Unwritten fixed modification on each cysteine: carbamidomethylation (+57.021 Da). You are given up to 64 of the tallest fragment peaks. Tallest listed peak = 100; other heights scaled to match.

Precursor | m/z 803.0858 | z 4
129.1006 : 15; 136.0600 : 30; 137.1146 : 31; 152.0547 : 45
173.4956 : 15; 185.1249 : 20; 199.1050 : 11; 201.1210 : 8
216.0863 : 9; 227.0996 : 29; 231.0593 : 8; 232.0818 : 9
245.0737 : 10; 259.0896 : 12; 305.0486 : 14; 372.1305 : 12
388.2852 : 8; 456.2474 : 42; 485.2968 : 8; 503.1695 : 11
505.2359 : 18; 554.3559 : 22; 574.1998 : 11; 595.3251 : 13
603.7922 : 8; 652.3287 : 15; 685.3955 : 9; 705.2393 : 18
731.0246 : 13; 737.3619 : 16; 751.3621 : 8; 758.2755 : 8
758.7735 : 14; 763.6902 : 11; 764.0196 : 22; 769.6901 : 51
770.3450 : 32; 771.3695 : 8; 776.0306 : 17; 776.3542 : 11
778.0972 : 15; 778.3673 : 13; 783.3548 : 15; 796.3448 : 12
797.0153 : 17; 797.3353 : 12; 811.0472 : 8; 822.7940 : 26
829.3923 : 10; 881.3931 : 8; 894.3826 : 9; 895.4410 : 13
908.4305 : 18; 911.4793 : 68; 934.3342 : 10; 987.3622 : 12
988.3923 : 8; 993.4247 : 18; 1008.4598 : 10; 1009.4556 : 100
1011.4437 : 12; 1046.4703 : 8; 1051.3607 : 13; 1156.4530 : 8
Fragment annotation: no ion series assigned
Match: unidentified

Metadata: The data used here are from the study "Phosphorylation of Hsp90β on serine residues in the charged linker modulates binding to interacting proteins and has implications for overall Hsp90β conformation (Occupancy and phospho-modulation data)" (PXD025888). Sample organism: Homo sapiens. Run on Orbitrap Fusion.